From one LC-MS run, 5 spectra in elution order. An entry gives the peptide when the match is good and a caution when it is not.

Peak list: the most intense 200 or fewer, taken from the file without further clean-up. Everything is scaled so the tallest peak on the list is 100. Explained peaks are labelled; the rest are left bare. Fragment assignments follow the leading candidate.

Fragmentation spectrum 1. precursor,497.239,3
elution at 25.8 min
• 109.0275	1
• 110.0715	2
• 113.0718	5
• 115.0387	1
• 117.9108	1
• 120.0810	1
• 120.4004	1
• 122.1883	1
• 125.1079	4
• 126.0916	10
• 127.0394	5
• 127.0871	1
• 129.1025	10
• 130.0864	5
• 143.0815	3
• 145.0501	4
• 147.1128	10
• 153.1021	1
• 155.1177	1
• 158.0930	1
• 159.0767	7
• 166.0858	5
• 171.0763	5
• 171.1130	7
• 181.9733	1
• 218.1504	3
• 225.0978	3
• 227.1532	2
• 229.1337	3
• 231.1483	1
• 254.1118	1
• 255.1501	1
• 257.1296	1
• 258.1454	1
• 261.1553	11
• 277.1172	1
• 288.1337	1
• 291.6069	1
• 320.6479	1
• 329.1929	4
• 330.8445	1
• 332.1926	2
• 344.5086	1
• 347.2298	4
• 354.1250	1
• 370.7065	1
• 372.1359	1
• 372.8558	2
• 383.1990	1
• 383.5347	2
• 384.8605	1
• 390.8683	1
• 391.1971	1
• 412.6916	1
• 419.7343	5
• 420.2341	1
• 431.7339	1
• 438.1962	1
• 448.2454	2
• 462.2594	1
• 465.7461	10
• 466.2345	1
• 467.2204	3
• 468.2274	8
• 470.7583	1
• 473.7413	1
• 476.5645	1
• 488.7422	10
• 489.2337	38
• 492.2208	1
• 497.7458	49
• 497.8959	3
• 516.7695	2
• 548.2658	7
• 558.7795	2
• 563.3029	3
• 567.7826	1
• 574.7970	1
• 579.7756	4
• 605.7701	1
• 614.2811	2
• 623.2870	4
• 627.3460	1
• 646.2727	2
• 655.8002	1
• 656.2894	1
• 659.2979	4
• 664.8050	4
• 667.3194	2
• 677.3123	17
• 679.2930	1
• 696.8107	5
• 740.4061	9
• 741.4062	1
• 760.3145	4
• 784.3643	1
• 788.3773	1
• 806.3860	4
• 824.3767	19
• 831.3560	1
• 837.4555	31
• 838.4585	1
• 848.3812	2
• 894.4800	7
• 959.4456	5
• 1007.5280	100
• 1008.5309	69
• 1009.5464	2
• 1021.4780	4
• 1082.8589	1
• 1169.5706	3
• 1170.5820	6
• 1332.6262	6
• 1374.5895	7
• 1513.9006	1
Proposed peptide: none found

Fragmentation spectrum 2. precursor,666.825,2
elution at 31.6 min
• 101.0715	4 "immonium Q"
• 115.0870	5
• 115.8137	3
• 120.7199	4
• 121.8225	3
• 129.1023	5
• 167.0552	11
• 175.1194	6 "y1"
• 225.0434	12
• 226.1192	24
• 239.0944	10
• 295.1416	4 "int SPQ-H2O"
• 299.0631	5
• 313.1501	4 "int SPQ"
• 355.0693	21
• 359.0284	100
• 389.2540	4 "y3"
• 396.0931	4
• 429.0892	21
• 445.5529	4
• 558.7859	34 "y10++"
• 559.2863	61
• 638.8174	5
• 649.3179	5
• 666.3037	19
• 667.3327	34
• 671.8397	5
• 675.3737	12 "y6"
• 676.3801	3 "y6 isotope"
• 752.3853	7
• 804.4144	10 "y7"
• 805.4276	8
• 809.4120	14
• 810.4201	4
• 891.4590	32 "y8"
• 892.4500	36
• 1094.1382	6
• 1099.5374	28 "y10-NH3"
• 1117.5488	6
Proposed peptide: ESPQSENTATLR
Est. probability: 0.90
Mods: none; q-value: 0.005

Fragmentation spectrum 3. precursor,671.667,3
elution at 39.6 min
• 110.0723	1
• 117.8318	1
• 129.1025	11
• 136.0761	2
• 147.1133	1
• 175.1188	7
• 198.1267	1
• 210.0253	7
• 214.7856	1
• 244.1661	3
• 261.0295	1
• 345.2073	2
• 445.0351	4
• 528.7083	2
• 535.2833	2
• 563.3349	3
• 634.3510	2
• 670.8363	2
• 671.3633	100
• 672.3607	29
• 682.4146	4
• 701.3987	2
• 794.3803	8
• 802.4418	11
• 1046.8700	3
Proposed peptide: no reliable match

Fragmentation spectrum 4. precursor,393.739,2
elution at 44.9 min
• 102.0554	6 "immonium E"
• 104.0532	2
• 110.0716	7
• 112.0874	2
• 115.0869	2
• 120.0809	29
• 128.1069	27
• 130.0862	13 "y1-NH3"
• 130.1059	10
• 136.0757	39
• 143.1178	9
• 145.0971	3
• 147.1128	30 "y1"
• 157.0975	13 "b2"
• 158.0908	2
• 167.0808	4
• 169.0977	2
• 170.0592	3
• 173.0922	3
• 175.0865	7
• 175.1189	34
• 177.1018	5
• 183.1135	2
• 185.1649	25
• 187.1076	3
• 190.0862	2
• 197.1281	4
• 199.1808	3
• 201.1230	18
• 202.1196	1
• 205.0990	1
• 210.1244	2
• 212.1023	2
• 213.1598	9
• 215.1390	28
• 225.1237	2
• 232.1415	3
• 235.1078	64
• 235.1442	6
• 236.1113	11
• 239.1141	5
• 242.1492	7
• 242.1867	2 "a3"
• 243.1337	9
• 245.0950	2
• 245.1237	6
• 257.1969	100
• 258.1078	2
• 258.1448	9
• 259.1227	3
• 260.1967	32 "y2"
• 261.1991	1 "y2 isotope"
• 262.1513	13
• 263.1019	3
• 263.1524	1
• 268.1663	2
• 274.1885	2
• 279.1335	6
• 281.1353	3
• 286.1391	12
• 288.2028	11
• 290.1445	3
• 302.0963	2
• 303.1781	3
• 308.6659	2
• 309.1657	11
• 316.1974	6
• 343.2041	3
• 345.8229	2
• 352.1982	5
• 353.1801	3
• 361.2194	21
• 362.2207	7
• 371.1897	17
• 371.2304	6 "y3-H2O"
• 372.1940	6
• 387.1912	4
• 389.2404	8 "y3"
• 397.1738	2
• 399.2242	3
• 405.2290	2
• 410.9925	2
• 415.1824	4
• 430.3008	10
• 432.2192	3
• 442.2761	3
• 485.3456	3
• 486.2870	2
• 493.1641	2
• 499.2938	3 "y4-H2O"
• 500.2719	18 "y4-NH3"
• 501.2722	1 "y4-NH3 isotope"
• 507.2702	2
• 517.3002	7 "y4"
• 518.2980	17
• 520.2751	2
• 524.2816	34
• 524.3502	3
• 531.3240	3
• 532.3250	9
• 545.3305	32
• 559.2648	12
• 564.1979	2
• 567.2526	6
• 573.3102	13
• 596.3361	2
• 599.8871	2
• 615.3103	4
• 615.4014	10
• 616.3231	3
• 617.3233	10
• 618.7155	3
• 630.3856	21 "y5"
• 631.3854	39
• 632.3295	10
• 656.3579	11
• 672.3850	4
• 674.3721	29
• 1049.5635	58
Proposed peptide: GVIQEIK
Est. probability: 0.85
Mods: none; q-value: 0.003

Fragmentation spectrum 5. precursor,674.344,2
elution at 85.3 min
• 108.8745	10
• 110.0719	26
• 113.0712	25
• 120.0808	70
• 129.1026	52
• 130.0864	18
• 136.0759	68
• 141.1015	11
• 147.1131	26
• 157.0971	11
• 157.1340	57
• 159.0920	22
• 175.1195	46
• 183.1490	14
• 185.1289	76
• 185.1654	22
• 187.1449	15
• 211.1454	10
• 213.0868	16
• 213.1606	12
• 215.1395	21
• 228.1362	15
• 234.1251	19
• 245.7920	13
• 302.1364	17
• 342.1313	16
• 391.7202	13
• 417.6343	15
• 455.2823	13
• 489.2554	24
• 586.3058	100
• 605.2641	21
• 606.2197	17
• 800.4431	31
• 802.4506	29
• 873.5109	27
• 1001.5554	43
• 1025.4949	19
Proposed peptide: not identified

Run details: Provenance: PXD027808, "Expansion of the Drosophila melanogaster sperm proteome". The sample was prepared from Drosophila melanogaster. Conditions of this sample: strain: w1118; material: sperm from seminal vesicles; time: 7 days old; medium: cornmeal medium. Peptides were produced with trypsin as the protease. Run on Q Exactive.